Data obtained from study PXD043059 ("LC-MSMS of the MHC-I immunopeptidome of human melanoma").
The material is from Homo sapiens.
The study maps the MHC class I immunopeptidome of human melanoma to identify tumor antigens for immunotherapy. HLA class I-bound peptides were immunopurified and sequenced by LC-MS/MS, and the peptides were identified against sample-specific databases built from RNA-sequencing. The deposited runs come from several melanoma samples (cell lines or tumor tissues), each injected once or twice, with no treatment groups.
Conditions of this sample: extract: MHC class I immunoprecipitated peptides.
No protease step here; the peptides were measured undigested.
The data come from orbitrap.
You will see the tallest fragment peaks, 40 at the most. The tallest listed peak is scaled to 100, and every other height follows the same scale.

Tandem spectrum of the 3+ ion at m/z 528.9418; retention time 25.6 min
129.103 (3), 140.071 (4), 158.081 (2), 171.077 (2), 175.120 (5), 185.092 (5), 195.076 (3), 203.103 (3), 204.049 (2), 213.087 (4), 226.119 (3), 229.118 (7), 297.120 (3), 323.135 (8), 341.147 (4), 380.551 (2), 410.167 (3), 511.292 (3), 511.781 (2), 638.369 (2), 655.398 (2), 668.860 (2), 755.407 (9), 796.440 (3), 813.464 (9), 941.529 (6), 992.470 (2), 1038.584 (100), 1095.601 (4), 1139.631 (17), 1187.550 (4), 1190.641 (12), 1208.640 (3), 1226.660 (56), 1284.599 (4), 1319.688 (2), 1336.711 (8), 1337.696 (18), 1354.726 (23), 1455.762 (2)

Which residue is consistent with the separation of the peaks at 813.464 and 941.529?
Difference 128.065, in line with glutamine (Q) (residue mass 128.059).

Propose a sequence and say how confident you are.
ETQSTPQSAPQVRR (confidence 99%)

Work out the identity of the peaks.
- y1, 175.120
- a2, 203.103
- b2-H2O, 213.087
- int. PQ, 226.119
- b3-H2O, 341.147
- y5-NH3, 638.369
- y5, 655.398
- y12-H2O²⁺, 668.860
- y7-NH3, 796.440
- y7, 813.464
- y8, 941.529
- y9, 1038.584
- y10, 1139.631
- y11-H2O, 1208.640
- y11, 1226.660
- y12-H2O, 1336.711
- y12-NH3, 1337.696
- y12, 1354.726
- y13, 1455.762

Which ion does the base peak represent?
m/z 1038.584 is assigned as y9, that is, the last 9 residues (PQSAPQVRR), charge 1+.

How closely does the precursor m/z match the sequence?
Error +1.3 ppm vs. calculated m/z 528.9411.

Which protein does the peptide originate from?
Ras GTPase-activating protein nGAP (RASAL2, Q9UJF2), residues 751 to 764.

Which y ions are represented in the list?
y1, y5, y7, y8, y9, y10, y11, y12 and y13.